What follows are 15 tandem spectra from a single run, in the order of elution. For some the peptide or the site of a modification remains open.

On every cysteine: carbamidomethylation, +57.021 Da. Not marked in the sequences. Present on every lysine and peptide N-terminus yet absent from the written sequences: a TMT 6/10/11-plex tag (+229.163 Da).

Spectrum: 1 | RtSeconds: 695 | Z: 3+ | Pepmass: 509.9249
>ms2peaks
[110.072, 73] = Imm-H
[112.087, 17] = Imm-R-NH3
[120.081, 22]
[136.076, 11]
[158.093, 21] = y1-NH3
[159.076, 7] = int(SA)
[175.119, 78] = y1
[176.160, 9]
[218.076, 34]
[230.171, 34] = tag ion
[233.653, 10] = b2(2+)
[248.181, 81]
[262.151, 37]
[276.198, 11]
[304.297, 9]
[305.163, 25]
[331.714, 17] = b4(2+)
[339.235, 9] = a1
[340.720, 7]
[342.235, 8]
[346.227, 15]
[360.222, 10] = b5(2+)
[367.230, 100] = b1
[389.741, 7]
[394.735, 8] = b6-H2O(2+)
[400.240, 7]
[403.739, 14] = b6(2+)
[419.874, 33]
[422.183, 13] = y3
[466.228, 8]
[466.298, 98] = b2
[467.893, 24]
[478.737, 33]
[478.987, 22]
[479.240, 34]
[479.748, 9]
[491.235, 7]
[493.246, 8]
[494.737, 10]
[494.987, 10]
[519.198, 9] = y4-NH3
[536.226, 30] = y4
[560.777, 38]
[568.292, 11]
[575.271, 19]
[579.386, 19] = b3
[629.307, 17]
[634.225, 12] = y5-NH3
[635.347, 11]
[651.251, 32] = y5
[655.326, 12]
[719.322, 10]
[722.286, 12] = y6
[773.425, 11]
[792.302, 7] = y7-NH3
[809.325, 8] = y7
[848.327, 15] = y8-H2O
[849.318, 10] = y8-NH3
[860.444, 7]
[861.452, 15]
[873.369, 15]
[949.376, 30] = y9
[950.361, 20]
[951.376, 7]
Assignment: HVLT[Dehydrated]GSADNSCR
Probability correct: 0.85
Other candidates: none
Modified residues: dehydration on T4

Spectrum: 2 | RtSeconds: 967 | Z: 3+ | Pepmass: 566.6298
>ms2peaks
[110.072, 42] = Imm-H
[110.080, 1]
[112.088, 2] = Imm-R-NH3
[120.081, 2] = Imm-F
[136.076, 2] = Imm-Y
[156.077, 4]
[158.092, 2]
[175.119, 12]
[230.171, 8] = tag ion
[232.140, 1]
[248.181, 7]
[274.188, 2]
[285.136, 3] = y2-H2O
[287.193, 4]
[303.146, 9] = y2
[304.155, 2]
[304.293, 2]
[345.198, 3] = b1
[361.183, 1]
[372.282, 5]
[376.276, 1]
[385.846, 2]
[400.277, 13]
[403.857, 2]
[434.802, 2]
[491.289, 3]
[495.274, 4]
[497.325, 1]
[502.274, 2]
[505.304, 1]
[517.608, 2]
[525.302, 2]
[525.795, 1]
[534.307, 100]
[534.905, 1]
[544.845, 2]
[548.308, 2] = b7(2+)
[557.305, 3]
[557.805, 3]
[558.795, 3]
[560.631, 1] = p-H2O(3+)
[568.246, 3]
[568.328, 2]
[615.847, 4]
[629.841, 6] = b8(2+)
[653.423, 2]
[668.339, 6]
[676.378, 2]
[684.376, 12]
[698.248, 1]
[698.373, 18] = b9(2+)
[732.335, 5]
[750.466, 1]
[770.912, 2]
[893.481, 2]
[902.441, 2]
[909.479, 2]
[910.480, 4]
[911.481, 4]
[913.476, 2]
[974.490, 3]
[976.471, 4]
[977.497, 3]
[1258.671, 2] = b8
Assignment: DQQQRPLYHHF
Probability correct: 0.25
Other candidates: none

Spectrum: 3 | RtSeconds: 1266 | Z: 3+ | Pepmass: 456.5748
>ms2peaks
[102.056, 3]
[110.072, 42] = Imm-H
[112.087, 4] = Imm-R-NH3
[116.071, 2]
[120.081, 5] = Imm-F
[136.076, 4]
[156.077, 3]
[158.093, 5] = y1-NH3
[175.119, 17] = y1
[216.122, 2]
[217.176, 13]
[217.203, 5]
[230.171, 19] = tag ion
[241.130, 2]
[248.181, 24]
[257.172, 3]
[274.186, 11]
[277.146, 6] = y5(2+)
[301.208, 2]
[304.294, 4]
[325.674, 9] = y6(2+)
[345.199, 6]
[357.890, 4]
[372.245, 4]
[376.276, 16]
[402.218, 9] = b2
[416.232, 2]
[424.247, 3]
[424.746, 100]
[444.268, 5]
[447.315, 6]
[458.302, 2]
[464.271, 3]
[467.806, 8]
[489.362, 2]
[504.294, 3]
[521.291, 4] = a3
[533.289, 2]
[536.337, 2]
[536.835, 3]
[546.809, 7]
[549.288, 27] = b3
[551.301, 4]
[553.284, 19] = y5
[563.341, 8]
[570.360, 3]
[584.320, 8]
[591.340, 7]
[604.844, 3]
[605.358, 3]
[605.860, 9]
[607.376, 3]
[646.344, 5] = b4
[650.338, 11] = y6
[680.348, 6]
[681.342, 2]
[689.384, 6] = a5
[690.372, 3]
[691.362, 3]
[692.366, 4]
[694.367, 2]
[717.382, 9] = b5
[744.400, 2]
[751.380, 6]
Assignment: GDFPAPPGSHR selected as M+1
Probability correct: 0.98
Other candidates: none
Modified residues: only the fixed ones

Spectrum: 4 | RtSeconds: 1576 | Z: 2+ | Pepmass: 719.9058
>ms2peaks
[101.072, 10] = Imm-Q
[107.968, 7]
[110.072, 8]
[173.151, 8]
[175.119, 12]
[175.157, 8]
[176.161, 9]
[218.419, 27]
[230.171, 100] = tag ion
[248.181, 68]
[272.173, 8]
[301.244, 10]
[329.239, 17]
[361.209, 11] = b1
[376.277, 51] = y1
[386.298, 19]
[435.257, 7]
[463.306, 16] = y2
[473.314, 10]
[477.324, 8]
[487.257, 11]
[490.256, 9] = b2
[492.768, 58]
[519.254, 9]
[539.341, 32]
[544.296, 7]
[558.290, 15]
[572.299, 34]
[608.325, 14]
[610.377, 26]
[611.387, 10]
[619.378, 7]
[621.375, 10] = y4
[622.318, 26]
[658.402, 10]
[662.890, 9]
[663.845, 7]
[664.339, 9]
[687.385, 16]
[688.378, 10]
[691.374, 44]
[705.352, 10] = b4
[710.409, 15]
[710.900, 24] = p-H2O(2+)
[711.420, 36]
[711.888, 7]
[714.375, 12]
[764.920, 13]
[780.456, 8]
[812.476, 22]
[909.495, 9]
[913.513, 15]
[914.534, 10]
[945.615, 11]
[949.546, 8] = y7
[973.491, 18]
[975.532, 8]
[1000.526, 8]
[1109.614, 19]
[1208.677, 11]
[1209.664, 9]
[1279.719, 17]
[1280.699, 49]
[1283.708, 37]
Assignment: MESQLSASK
Probability correct: 0.80
Other candidates: none

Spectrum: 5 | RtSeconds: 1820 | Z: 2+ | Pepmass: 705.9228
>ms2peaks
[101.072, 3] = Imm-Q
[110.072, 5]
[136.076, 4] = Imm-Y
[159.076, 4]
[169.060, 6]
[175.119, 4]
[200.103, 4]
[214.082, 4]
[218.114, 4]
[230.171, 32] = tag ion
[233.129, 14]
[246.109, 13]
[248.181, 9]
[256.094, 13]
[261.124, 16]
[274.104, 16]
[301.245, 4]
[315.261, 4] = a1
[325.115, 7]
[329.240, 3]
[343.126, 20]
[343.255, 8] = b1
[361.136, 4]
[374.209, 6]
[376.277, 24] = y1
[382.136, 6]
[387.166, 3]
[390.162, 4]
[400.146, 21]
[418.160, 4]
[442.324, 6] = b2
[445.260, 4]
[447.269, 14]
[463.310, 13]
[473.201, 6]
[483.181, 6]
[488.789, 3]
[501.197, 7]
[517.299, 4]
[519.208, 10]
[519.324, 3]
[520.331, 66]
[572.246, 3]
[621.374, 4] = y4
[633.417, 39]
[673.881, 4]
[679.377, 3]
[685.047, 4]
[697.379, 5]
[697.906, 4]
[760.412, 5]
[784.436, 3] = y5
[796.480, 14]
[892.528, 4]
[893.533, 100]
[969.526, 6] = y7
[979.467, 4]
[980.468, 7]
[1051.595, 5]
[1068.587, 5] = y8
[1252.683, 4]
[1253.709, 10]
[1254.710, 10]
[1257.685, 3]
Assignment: LVGQYSTGK
Probability correct: 0.70
Other candidates: LNSSFIGSK (0.10)

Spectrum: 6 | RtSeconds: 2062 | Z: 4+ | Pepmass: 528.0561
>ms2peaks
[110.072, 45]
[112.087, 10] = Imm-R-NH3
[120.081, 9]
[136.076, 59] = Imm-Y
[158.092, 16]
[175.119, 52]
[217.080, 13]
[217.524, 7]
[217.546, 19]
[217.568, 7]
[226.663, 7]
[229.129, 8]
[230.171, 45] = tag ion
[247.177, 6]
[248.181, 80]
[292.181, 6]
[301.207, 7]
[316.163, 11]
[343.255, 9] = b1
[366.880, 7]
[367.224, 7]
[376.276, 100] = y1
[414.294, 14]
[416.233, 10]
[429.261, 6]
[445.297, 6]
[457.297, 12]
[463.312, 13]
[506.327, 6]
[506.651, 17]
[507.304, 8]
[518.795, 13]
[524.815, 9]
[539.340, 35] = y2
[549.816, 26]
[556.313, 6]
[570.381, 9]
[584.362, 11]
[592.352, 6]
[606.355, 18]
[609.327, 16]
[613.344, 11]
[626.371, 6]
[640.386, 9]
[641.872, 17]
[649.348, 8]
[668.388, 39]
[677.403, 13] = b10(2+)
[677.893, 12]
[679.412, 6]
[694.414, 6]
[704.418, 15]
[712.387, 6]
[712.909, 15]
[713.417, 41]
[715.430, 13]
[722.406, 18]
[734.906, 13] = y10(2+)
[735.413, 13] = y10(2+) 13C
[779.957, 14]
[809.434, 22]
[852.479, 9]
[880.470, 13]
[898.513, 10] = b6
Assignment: LLSPEERISVTDYK selected as M+1
Probability correct: 0.98
Other candidates: none
Modified residues: only the fixed ones; Organism: Rattus norvegicus

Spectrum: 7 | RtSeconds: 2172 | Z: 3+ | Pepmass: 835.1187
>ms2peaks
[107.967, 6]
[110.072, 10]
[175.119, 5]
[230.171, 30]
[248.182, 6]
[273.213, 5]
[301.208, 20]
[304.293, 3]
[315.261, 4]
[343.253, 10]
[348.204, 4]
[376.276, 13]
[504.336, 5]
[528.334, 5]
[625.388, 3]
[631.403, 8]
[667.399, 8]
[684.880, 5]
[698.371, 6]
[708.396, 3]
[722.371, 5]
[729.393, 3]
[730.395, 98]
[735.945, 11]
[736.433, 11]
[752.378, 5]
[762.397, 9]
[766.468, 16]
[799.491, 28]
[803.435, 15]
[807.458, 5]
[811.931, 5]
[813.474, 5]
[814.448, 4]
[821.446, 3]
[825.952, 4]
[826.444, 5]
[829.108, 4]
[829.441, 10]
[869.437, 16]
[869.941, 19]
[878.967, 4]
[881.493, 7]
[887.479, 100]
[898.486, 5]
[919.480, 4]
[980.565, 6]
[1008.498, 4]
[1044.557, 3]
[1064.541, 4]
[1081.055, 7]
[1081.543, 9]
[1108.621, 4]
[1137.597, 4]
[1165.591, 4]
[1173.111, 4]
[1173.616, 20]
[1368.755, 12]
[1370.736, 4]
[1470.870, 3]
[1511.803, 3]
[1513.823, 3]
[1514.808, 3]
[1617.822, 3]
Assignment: none found

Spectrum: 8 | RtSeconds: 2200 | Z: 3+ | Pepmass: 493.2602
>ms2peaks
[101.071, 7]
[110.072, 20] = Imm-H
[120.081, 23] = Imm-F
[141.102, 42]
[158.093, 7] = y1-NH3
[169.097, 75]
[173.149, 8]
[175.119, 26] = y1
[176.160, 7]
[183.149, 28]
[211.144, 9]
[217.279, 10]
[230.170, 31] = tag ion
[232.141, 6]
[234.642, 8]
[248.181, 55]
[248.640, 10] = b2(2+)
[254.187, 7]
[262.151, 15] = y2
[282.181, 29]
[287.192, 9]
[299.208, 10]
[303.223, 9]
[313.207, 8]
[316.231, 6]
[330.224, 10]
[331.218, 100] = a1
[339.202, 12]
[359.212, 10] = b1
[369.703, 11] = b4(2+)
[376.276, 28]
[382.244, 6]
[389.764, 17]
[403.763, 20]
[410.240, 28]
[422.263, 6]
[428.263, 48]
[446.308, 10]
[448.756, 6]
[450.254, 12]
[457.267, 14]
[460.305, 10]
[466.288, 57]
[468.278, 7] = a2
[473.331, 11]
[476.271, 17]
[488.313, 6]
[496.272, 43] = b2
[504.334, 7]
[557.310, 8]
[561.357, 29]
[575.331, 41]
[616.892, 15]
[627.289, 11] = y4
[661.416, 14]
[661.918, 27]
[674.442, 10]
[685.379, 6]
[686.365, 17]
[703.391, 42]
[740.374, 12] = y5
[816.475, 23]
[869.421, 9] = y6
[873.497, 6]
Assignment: EHLELFW[Dioxidation]SR
Probability correct: 0.85
Other candidates: none
Modified residues: dioxidation on W7; Organism: Rattus norvegicus

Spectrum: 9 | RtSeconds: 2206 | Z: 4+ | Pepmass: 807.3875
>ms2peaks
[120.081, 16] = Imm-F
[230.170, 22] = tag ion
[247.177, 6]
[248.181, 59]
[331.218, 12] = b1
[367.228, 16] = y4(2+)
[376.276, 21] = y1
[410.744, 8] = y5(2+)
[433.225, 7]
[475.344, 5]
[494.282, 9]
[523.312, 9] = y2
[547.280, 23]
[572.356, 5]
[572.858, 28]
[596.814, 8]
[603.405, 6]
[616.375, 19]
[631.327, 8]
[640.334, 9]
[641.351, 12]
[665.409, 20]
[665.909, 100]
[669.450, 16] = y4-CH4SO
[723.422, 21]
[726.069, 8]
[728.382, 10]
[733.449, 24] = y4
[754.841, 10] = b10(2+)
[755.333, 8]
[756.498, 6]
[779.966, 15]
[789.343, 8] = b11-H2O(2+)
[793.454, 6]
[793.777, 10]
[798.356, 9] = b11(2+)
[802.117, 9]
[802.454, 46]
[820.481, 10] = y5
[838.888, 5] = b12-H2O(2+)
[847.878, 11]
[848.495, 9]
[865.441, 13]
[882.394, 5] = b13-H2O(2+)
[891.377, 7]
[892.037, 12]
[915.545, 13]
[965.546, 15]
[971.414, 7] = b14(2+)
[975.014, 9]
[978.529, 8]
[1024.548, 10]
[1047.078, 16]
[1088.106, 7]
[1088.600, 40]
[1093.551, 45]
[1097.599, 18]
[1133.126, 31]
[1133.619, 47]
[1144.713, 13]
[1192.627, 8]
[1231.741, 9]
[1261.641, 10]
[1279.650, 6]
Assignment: TLRECCDTQDSVSCFSTQSPLM[Oxidation]K selected as M+2
Probability correct: 0.90
Other candidates: none
Modified residues: oxidation on M22; Organism: Rattus norvegicus

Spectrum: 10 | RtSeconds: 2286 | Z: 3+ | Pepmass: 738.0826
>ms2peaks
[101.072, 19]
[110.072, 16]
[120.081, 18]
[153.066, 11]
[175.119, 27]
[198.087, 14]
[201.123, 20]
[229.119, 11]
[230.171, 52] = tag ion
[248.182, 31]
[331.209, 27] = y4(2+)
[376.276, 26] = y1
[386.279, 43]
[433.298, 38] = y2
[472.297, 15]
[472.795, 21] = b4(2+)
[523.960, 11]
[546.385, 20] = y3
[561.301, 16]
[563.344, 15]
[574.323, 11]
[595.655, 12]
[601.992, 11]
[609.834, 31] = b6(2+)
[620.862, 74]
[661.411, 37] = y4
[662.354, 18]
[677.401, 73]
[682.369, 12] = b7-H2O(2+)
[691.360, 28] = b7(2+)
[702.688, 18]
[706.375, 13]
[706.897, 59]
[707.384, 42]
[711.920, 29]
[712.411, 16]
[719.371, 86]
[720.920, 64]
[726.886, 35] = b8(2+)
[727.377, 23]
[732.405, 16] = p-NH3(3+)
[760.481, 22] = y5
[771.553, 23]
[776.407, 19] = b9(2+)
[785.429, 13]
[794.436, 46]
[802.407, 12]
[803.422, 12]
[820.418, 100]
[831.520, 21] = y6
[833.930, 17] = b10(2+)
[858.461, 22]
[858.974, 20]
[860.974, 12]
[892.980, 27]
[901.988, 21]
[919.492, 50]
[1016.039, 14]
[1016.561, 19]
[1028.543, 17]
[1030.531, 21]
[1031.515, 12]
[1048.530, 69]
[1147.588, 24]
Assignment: KLEN[Deamidated]CNYAVDLGK
Probability correct: 0.80
Other candidates: KLENCN[Deamidated]YAVDLGK (0.15)

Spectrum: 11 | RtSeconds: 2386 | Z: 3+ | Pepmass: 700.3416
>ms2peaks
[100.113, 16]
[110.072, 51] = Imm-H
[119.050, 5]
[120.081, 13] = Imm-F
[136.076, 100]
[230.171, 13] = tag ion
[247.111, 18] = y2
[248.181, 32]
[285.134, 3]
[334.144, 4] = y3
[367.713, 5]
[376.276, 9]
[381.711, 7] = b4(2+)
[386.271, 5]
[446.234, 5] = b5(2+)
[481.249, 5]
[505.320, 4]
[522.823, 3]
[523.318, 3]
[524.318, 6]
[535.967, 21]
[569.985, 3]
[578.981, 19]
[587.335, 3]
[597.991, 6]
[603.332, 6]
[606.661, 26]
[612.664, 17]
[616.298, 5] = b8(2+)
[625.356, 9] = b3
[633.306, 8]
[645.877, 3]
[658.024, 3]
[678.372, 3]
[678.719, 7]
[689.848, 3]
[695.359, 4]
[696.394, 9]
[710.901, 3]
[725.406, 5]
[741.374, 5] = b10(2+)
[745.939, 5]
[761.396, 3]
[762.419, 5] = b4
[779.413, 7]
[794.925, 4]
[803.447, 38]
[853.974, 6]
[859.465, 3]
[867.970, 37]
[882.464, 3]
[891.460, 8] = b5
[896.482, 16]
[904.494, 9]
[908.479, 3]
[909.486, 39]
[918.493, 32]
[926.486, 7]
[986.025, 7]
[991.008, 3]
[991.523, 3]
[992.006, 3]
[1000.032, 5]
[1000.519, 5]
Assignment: FFTHEPQDIHHFSPM
Probability correct: 0.60
Other candidates: none

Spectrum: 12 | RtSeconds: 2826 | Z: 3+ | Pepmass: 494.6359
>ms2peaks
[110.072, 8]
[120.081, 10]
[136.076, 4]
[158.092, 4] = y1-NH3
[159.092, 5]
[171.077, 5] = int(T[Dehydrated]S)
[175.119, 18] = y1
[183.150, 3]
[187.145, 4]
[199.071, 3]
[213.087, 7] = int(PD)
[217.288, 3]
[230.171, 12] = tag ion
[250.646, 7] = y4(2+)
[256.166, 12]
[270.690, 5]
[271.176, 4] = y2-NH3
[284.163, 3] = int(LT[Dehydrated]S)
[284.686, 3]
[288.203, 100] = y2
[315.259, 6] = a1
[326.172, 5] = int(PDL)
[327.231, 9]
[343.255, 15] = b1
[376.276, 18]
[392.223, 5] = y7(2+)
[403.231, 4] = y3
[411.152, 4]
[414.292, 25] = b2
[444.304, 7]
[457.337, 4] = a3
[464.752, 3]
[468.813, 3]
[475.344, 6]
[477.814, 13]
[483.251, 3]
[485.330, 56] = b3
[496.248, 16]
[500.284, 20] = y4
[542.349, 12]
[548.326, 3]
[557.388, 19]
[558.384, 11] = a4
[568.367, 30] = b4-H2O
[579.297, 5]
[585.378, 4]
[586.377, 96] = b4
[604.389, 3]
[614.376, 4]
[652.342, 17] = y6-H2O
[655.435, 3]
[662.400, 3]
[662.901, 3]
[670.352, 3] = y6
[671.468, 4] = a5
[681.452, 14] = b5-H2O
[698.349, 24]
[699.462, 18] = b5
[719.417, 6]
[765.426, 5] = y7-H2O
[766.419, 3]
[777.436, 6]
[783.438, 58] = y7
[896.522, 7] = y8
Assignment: IAATILT[Dehydrated]SPDLR
Probability correct: 0.55
Other candidates: IAATILTS[Dehydrated]PDLR (0.35)

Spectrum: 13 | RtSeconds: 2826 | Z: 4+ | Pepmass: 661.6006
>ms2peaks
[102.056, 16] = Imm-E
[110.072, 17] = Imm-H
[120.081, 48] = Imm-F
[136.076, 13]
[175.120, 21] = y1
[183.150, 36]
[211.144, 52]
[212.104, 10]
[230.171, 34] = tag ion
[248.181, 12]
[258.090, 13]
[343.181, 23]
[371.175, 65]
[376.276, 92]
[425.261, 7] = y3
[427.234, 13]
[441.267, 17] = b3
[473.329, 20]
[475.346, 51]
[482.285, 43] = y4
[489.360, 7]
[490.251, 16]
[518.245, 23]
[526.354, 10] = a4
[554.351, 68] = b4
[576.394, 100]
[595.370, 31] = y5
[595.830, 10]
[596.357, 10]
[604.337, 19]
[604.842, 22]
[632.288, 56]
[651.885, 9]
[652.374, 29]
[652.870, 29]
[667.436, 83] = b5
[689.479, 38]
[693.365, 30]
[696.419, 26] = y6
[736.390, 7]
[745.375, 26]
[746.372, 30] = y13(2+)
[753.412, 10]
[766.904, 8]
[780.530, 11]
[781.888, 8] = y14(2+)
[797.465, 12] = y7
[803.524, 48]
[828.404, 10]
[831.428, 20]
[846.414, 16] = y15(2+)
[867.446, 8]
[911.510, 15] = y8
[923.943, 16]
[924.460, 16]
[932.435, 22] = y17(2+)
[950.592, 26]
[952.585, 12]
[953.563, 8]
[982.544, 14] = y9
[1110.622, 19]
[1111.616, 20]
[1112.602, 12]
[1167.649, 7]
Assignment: PGGLLLGDEAPNFEANTTIGHIR with a sodium ion in place of a proton (+21.982 Da); the site is not settled
Probability correct: 0.90
Other candidates: none
Organism: Rattus norvegicus

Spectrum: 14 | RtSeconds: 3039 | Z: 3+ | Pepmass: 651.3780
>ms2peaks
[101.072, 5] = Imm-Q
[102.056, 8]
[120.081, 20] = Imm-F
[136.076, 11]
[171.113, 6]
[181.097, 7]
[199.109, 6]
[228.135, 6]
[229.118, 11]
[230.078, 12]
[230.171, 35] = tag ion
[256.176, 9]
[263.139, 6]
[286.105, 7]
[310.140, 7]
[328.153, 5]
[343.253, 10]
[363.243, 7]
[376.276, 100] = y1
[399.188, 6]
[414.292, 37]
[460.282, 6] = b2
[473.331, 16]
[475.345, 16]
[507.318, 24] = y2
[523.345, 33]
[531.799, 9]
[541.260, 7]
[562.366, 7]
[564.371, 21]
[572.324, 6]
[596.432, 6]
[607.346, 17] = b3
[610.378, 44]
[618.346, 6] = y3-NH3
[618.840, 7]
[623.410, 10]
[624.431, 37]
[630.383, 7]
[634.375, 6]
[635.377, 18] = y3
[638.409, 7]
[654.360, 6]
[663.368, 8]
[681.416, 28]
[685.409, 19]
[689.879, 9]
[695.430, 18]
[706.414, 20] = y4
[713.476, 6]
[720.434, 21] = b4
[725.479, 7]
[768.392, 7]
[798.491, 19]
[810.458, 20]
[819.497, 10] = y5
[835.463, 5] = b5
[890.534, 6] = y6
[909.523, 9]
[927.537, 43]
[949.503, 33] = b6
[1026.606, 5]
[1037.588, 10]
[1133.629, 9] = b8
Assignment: MVFIN[Deamidated]NIALAQMK
Probability correct: 0.95
Other candidates: MVFINN[Deamidated]IALAQMK (0.05)
Modified residues: deamidation on N5; Organism: Rattus norvegicus

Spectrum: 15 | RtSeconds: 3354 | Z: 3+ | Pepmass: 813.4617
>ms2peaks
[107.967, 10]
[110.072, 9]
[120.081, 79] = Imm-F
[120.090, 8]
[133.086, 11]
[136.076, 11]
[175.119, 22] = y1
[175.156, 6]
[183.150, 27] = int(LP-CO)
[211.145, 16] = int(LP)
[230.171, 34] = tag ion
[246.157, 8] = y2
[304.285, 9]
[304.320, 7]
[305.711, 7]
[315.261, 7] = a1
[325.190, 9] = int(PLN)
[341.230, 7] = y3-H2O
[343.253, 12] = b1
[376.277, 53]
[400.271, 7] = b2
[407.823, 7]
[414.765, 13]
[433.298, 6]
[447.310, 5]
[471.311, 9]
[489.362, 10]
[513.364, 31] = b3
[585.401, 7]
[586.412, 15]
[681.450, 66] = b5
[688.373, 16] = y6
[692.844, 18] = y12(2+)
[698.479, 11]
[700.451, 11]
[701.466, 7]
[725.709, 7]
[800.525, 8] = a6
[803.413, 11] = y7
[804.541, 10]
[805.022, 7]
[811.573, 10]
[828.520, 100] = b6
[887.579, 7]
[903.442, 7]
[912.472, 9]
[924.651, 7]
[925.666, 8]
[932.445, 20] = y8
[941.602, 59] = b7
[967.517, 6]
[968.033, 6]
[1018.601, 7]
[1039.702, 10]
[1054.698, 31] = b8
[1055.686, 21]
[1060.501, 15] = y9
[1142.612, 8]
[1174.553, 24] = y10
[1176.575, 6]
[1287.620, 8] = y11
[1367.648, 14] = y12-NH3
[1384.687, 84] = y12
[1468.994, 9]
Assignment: LGLPAFLLPLNQEDNTNLAR
Probability correct: 0.99
Other candidates: none
Modified residues: only the fixed ones; Termini: one end was not made by the enzyme

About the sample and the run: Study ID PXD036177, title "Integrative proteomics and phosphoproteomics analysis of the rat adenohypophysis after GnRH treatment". Taxonomy: Rattus norvegicus. Sample details: material: adenohypophysis; multiplexed conditions: negative control and GnRH (gonadorelin) treated. The protease used was trypsin. The spectra come from Q Exactive HF, and fragmentation was by HCD.